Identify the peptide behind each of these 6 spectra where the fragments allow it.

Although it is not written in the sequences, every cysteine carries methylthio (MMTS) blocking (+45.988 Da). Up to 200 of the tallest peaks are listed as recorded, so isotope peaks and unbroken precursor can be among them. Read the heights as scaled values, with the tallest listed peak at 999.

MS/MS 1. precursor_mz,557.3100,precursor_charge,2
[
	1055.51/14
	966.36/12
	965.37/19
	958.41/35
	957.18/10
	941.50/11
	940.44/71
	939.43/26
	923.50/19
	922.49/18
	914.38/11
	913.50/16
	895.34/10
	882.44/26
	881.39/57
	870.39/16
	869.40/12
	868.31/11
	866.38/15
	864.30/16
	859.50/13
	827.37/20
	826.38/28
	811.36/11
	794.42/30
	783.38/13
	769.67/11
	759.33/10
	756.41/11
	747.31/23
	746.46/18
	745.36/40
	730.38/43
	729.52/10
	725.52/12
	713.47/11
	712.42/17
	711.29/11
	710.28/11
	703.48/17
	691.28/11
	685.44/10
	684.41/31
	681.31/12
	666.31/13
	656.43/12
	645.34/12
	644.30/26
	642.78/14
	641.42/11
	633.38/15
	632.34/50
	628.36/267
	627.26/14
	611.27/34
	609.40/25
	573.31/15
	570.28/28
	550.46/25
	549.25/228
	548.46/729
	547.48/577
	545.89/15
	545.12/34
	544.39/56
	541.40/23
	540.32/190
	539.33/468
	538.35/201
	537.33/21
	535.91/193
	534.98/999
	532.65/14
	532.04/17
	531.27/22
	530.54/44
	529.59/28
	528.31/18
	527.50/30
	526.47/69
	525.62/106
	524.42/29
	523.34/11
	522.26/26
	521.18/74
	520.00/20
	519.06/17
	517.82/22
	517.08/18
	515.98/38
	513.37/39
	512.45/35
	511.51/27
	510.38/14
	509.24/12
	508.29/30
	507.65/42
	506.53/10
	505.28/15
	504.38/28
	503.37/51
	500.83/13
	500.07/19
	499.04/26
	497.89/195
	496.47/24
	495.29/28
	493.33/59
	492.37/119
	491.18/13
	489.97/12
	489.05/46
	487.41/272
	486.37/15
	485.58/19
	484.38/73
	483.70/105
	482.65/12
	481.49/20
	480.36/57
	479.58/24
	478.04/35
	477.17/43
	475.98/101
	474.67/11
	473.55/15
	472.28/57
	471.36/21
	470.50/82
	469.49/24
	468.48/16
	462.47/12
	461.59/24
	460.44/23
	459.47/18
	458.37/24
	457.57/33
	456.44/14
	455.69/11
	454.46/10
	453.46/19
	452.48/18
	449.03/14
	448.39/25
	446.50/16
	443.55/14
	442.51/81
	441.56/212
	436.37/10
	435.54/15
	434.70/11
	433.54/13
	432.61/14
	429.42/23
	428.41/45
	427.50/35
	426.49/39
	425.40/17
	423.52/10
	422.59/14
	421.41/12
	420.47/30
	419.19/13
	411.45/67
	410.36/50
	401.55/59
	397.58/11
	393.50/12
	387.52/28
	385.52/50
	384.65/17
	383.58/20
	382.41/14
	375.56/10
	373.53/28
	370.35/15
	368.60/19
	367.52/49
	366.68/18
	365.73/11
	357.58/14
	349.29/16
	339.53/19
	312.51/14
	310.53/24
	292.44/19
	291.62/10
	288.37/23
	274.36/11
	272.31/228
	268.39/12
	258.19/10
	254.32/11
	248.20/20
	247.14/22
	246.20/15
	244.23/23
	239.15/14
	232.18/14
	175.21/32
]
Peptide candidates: unidentified

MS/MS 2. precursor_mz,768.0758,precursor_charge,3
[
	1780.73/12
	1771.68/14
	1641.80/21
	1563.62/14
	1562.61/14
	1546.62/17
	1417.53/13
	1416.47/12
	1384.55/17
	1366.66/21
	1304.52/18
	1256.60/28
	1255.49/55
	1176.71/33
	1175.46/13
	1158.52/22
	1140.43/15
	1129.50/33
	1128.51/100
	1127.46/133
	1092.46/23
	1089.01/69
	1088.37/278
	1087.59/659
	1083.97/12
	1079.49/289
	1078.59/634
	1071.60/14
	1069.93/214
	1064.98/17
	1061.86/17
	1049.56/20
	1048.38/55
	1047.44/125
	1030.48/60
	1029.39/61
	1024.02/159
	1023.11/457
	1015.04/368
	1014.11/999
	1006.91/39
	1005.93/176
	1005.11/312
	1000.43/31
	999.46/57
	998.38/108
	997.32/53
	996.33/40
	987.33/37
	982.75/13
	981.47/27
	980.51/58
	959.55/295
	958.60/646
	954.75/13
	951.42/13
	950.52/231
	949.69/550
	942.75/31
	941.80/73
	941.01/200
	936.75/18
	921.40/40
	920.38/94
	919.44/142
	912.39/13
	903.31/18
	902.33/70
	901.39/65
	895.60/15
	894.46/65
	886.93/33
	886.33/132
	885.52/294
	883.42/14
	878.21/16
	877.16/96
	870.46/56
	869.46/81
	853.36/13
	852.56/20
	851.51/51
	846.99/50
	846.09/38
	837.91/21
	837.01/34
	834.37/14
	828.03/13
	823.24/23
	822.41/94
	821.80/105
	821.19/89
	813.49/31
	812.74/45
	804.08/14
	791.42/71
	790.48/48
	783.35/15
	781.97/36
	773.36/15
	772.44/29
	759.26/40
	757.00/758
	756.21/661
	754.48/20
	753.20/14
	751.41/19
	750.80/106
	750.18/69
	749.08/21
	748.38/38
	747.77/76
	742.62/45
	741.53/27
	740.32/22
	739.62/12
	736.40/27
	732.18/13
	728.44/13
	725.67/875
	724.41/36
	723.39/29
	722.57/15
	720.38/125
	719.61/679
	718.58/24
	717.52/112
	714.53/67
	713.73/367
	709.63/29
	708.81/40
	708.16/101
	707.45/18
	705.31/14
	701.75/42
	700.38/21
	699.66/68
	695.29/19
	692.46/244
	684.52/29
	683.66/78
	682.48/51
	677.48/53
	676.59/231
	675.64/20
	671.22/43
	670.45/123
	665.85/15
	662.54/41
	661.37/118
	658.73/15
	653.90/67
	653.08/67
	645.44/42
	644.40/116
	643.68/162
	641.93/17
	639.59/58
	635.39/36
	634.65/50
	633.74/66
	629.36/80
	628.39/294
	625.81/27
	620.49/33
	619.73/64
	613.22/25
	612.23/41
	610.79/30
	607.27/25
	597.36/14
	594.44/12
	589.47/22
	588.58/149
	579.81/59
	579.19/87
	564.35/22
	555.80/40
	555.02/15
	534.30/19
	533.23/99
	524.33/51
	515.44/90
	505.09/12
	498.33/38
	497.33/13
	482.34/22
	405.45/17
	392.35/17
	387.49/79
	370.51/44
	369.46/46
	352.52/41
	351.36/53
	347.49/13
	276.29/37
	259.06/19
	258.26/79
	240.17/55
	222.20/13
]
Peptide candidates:
1. QLYQQQQEQLAYHKQQLK - 0.40
Marked peaks: y4-H2O at 498.33, b4 at 533.23, b4 M+1 at 534.30, y5 or b10^2 at 644.40, b5 at 661.37, b5 M+1 at 662.54, b17^3 at 719.61, y17^3 at 725.67, y13^2 at 821.80, y15^2 at 949.69, b17-H2O^2 or b17-NH3^2 at 1069.93, b17^2 at 1078.59, y17^2 at 1087.59

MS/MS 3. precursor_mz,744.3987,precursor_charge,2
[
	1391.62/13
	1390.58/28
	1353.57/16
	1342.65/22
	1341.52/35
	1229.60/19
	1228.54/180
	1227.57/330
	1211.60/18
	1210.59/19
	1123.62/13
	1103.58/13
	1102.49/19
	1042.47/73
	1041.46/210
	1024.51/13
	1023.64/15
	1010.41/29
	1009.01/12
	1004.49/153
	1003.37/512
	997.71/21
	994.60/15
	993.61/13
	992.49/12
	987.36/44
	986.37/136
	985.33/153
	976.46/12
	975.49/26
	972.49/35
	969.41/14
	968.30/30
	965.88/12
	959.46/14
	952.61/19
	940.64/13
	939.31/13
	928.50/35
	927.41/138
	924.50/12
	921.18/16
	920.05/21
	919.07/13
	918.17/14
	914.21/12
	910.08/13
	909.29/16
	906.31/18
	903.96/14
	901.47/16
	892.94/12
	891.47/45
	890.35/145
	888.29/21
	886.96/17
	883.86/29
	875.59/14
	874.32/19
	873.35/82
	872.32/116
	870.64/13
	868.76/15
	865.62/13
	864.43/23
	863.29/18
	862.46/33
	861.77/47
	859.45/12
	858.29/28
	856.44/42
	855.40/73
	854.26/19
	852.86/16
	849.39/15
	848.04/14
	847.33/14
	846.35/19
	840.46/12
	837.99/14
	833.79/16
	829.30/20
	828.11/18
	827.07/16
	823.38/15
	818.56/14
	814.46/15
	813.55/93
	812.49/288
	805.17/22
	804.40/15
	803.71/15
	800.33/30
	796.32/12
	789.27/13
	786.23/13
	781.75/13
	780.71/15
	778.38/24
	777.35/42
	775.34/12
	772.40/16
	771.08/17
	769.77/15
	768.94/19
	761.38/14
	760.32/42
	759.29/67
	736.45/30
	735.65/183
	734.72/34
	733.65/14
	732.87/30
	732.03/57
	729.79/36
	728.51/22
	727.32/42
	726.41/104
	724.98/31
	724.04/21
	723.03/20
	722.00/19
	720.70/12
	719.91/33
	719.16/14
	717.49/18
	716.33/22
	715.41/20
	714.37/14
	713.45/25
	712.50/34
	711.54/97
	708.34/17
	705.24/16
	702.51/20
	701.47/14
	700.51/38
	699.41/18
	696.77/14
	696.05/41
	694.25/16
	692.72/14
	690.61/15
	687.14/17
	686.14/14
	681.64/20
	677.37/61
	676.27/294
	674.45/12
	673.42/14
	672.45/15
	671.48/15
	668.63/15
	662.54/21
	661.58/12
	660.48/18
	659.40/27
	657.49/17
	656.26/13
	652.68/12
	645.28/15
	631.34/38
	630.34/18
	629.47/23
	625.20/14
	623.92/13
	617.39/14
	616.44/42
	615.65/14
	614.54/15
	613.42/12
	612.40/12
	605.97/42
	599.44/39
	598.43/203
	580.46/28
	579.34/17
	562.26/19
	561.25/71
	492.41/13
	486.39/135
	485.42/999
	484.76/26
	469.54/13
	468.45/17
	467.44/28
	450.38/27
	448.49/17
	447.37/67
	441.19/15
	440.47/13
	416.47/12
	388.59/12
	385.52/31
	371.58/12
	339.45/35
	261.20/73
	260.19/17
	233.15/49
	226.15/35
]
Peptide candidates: none found

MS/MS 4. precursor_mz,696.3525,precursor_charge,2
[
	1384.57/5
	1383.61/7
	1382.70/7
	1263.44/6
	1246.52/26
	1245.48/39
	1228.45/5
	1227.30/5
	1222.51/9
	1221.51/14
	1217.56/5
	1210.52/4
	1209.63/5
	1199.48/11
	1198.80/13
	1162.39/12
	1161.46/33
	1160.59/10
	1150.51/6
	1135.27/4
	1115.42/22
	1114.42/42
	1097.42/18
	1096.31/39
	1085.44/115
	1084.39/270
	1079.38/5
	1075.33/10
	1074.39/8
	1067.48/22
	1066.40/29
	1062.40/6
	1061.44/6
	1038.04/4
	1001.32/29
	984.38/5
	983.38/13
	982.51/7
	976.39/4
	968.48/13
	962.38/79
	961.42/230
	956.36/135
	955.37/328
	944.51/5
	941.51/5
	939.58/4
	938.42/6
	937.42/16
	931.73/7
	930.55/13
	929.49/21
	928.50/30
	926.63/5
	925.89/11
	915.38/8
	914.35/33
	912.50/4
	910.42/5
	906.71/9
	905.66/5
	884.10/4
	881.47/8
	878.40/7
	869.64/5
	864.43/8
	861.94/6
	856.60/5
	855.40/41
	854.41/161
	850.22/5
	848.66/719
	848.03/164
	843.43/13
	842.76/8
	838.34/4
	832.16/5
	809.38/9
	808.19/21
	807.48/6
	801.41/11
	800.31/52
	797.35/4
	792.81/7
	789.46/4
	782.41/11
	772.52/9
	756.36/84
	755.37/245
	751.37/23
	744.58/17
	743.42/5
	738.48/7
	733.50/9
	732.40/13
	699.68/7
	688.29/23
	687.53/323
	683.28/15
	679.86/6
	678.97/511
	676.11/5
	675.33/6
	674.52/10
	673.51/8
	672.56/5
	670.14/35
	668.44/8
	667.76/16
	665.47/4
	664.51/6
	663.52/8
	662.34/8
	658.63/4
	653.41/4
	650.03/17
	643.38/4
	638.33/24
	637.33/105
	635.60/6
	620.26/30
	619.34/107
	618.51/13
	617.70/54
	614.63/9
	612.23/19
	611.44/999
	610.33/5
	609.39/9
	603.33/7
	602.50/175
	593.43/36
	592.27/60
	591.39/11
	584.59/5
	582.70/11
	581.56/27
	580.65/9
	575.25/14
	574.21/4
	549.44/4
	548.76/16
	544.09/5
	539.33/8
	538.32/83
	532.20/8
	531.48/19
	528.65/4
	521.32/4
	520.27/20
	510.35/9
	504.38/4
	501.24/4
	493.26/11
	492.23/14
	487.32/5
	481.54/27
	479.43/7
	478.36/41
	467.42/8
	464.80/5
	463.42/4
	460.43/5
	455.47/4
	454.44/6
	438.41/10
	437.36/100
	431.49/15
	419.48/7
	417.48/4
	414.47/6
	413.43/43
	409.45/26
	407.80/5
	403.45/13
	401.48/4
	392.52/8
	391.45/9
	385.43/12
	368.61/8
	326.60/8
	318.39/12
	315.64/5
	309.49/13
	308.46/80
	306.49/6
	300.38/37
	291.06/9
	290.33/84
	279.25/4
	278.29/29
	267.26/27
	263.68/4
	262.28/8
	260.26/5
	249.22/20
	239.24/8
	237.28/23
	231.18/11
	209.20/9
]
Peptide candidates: no peptide assigned

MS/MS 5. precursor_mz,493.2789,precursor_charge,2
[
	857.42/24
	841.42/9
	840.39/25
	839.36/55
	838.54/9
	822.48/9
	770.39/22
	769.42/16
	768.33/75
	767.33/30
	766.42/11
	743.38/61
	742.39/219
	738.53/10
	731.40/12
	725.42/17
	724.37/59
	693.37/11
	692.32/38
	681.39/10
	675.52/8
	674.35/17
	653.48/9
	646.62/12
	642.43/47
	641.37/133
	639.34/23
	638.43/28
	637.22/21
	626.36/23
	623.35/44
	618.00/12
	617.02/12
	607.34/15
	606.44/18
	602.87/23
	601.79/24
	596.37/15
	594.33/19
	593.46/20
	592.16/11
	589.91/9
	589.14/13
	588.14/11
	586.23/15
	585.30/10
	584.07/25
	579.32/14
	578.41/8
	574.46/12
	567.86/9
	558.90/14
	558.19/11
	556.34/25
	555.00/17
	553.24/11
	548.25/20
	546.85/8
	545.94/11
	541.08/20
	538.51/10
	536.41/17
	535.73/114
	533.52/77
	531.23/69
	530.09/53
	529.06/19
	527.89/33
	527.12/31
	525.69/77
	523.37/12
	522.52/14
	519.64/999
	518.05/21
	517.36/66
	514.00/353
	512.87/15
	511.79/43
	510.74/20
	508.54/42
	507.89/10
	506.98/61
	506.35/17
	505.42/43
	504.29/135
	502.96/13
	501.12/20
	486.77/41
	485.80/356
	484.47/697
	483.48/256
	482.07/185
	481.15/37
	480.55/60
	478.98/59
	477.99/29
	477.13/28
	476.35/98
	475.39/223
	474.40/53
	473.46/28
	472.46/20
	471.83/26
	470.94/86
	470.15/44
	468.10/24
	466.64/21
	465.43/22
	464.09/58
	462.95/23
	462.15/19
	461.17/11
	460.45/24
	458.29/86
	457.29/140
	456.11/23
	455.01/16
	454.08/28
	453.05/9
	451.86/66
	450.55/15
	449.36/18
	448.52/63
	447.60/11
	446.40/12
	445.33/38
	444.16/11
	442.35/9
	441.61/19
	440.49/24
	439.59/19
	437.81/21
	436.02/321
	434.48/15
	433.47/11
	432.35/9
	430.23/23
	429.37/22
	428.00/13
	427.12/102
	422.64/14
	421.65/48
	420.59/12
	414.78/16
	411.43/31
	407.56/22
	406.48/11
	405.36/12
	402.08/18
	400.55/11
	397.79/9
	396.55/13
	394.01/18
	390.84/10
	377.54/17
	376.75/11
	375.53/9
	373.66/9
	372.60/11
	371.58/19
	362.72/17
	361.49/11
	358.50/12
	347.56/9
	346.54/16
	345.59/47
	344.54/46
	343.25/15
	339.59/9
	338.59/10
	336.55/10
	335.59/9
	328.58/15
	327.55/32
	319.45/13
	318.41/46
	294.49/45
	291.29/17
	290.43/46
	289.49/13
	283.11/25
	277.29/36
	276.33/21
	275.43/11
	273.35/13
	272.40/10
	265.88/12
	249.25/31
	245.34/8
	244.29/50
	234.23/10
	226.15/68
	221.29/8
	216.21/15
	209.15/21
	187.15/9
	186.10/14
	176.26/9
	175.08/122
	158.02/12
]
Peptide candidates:
1. DKTHPLFK - 0.95
Formula: C46H72N12O12
Theoretical neutral mass: 984.5393 Da
Mass error: +4.0 ppm
Explained intensity: 24%
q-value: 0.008
From protein: J domain-containing protein (BEMITA_LOCUS10413, A0A9P0AD20)
Order not shown by the fragments: P5-L6
Marked peaks: b2-H2O at 226.15, y7^2 at 436.02, b4 at 482.07, precursor-H2O^2 at 484.47, y4 at 504.29, y4 M+1 at 505.42, y5 at 641.37, y5 M+1 at 642.43, b6 at 692.32, b6 M+1 at 693.37, y6-H2O at 724.37, y6-H2O M+1 at 725.42, y6 at 742.39, y6 M+1 at 743.38, b7 at 839.36, b7 M+1 at 840.39

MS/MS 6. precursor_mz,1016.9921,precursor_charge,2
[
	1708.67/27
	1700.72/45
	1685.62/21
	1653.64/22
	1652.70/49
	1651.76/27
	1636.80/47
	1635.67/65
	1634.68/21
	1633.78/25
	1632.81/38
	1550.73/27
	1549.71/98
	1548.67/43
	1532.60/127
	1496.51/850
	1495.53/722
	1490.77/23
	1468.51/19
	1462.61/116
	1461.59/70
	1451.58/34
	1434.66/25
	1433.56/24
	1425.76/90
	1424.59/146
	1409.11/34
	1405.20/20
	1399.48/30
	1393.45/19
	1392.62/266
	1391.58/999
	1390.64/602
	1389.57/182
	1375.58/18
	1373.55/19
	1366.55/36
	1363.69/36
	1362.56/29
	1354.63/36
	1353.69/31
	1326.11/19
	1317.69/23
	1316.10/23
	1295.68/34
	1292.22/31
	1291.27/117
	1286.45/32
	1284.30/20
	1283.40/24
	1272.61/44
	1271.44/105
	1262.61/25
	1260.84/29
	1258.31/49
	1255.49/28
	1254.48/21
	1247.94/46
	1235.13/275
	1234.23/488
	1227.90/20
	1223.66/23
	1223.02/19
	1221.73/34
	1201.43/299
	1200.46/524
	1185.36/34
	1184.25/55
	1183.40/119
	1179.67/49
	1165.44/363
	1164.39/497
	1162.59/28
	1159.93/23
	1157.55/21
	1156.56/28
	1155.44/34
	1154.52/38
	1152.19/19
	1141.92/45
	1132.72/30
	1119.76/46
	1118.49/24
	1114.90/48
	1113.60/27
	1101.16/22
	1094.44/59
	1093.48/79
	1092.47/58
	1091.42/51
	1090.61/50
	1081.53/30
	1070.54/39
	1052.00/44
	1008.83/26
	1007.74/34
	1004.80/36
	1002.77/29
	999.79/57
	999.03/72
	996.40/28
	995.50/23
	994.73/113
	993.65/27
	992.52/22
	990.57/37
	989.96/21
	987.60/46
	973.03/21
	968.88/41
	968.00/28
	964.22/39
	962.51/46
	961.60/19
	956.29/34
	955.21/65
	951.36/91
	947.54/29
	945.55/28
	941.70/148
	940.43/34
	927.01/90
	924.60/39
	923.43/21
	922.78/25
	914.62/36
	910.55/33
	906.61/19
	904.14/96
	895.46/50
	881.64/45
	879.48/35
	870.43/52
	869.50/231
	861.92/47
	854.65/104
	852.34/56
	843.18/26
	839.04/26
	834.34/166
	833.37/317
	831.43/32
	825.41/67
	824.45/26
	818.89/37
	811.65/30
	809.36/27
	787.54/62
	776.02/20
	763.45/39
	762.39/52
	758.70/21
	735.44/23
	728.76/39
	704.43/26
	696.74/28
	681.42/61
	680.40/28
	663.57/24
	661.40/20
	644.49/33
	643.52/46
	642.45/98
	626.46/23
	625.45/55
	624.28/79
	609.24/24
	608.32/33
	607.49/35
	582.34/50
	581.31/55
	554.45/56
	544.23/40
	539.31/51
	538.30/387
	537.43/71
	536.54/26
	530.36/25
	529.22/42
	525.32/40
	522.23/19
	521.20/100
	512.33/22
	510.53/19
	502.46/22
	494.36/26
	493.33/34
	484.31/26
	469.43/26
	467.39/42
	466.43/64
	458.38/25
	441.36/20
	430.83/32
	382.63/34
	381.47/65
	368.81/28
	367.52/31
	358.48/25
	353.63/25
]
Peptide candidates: no reliable match

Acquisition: The sample originates from Bemisia tabaci. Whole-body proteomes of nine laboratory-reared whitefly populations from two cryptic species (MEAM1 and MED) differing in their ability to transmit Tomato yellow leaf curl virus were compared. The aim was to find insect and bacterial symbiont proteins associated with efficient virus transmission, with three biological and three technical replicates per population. Adults ground in liquid nitrogen, TCA-acetone precipitation, urea solubilisation, DTT reduction, MMTS blocking, trypsin digestion, SPE desalting; nanoLC C18 on LTQ Orbitrap Velos, top-10 DDA, triplicate injections with blanks. Protein cleavage by trypsin. Mass spectrometer: LTQ Orbitrap Velos. Fragments were measured at unit resolution, so match them within 0.5 m/z.